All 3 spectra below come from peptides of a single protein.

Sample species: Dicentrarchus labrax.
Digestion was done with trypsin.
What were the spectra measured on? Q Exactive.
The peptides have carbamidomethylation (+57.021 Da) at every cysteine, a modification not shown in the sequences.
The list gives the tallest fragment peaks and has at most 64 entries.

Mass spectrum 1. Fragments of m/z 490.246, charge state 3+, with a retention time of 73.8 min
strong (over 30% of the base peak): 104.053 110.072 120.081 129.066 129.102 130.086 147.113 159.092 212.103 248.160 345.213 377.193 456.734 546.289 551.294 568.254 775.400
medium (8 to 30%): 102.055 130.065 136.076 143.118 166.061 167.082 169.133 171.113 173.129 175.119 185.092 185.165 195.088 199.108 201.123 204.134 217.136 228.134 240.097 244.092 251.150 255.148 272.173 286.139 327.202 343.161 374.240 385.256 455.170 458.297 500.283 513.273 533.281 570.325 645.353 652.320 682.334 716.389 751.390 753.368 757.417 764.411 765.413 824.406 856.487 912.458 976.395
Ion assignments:
mz,ion
102.055,a1
104.053,immonium M
110.072,immonium H
129.102,y1-H2O
130.086,y1-NH3
147.113,y1
159.092,immonium W
240.097,b2-H2O
248.160,y2
327.202,y3-H2O
345.213,y3
455.170,HGME internal
456.734,y8++
458.297,y4
513.273,y9++
775.400,y7
912.458,y8
Likeliest peptide: EQWLHGMEIPTK
Estimated probability: 99%
Alternative assignments: none

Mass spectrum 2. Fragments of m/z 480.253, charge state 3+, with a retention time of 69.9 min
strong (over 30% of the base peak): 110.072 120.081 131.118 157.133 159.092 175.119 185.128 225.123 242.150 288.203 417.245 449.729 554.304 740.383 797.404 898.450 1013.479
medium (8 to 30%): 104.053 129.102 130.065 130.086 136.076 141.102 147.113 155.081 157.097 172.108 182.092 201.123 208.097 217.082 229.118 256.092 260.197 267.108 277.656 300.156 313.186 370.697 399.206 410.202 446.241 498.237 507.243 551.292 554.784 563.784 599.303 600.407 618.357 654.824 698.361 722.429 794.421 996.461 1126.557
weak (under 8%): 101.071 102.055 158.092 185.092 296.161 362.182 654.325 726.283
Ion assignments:
mz,ion
101.071,immonium Q
102.055,immonium E
110.072,immonium H
157.133,AL-CO internal
158.092,y1-NH3
159.092,immonium W
175.119,y1
185.128,AL internal
201.123,LD-CO internal
217.082,DT internal
225.123,b2-NH3
229.118,LD internal
242.150,b2
267.108,HE internal
277.656,y4++
288.203,y2
296.161,b3-NH3
300.156,ALD internal
313.186,b3
362.182,y5-NH3++
370.697,y5++
399.206,y6++
417.245,y3
449.729,y7++
498.237,y8-H2O++
507.243,y8++
554.304,y4
554.784,y9-H2O++
563.784,y9++
599.303,y10++
654.325,y11-H2O++
654.824,y11-NH3++
740.383,y5
797.404,y6
898.450,y7
996.461,y8-NH3
1013.479,y8
1126.557,y9
Likeliest peptide: LQALDTGWHELR
Estimated probability: 99%
Alternative assignments: none

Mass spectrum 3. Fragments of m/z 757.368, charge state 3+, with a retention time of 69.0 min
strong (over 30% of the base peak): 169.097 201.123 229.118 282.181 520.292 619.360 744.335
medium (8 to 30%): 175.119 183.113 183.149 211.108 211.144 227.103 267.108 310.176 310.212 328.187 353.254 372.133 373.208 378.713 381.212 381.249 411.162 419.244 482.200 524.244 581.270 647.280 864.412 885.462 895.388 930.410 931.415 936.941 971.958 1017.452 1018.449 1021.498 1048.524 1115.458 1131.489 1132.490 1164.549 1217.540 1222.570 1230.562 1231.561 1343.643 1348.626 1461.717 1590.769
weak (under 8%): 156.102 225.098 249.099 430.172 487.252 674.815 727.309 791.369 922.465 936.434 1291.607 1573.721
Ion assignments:
mz,ion
175.119,y1
201.123,a2
211.108,b2-H2O
225.098,SH internal
229.118,b2
249.099,HE-H2O internal
267.108,HE internal
310.176,b3-H2O
328.187,b3
378.713,y6++
381.212,b4-H2O
411.162,GSHE internal
419.244,y3
430.172,YEH internal
520.292,y4
619.360,y5
674.815,y11++
791.369,b8-H2O
864.412,y14++
885.462,y7
922.465,b9
936.434,y16++
936.941,y16++ M+1
971.958,y17++
1021.498,y18++
1048.524,y8
1222.570,b12
1291.607,y10
1348.626,y11
1461.717,y12
1573.721,y13-NH3
1590.769,y13
Likeliest peptide: EVVAGSHELGQDYEHVTMLR
Estimated probability: 99%
Alternative assignments: none
Further peaks fit a co-eluting peptide: APLVNSWPCNPEK [z=2] - b2 169.097, b3 282.181, y3 373.208, b4 381.249, y4 487.252, y5 647.280, y6 744.335, y7 930.410, y8 1017.452, y9 1131.489, y10 1230.562, y11 1343.643

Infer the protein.
Spectrin beta chain (sptbn2, A0A8C4DBY1).